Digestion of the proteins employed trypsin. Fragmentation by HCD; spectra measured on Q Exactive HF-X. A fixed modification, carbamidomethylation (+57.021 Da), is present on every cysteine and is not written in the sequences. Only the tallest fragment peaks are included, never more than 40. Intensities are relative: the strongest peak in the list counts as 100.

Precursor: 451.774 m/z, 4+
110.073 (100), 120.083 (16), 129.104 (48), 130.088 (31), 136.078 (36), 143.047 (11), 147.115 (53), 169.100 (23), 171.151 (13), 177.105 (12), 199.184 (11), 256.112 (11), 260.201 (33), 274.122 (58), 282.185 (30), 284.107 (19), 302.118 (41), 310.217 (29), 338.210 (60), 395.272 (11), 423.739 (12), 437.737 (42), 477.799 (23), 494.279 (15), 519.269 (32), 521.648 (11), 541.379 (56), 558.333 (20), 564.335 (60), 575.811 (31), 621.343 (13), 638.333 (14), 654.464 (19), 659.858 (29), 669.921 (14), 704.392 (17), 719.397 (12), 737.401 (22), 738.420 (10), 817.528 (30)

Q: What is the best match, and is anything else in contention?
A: {"IGASHTIAVHYLPAILK": "almost certain, 99%"}

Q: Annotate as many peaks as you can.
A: imm H (110.07) | y(1)-H2O (129.10) | y(1)-NH3 (130.09) | imm Y (136.08) | y(1) (147.12) | int. PA (169.10) | y(2) (260.20) | int. LPA (282.19) | int. LPAI (395.27) | y(8)^2 (477.80) | b(10)^2 (494.28) | y(14)^3 (521.65) | y(5) (541.38) | y(16)^3 (564.34) | b(11)^2 (575.81) | y(6) (654.46) | y(12)^2 (669.92) | y(7) (817.53)